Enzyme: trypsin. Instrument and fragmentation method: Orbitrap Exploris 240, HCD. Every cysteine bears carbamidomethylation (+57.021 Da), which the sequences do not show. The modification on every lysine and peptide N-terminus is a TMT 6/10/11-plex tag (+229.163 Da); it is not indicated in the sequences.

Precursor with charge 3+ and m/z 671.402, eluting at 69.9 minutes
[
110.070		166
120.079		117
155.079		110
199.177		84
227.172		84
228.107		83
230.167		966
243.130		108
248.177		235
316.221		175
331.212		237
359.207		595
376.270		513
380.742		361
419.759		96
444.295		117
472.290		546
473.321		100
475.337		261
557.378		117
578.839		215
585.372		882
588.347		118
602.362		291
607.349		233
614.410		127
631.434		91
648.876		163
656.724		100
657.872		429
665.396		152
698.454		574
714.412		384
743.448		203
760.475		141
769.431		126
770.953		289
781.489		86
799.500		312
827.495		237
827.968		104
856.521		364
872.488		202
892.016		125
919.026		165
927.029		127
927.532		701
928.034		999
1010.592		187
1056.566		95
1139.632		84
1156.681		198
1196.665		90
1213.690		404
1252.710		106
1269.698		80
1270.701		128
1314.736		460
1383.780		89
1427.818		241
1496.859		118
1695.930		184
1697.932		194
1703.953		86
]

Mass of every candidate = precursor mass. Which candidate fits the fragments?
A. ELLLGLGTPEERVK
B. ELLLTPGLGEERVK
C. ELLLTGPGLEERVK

Answer: C

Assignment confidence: very high
Labelled peaks: 376.270 y1, 475.337 y2, 631.434 y3, 316.221 y3(2+), 760.475 y4, 380.742 y4(2+), 1156.681 y8, 578.839 y8(2+), 1213.690 y9, 607.349 y9(2+), 1314.736 y10, 657.872 y10(2+), 1427.818 y11, 714.412 y11(2+), 770.953 y12(2+), 827.495 y13(2+), 359.207 b1, 472.290 b2, 585.372 b3, 698.454 b4, 799.500 b5, 856.521 b6, 1010.592 b8, 1252.710 b10, 769.431 b12(2+), 614.410 y3-NH3, 743.448 y4-NH3, 872.488 y5-NH3, 1196.665 y9-NH3, 781.489 b5-H2O, 331.212 a1, 444.295 a2, 557.378 a3, 665.396 precursor-H2O(3+), 155.079 int. GP, 199.177 int. LL-CO, 227.172 int. LL, 243.130 int. LE, 230.167 cleaved tag